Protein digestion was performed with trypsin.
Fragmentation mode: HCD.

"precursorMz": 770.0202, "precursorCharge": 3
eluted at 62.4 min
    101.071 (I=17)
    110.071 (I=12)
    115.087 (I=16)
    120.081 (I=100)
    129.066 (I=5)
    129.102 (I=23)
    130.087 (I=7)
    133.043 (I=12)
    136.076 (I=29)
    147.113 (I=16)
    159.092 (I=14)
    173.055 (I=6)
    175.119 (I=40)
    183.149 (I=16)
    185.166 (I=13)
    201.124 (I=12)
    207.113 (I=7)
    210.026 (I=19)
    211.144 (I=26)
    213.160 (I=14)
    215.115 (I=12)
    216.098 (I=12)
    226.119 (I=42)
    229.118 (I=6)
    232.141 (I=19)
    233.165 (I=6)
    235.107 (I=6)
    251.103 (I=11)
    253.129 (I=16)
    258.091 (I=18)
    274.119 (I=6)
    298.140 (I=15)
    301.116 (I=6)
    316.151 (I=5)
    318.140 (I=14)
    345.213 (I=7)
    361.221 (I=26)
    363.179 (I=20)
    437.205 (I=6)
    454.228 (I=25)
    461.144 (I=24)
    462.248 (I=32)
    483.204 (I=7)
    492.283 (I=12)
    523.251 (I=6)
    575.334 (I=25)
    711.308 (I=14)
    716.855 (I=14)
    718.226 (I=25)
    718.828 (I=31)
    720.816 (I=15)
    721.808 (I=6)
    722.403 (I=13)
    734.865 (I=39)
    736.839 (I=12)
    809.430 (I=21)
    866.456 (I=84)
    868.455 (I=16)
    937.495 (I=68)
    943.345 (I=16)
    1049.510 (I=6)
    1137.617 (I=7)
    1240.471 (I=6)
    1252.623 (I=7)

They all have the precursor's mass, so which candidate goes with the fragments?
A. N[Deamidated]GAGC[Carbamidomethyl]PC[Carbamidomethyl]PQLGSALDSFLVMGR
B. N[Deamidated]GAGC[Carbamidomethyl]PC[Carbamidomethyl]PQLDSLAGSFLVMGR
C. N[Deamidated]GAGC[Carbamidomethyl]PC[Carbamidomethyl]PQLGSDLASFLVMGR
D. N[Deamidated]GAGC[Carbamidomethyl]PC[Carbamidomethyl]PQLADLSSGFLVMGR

Candidate B.

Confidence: 99%
Identified fragments:
101.071	Q immonium
120.081	F immonium
129.066	int GA
133.043	C(cam) immonium
173.055	b2
175.119	y1
185.166	int LV-CO
201.124	int SL
207.113	int SF-CO
213.160	int LV
215.115	y2-NH3
216.098	a3
226.119	int PQ
229.118	int LD
232.141	y2
235.107	int SF
258.091	int C[Carbamidomethyl]P
298.140	int LDS-H2O
301.116	b4
316.151	int LDS
363.179	y3
454.228	int PQLD
461.144	b5
462.248	y4
483.204	int PC[Carbamidomethyl]PQ
575.334	y5
718.226	b7
722.403	y6
809.430	y7
866.456	y8
937.495	y9
943.345	b9
1137.617	y11
1240.471	b12-H2O
1252.623	y12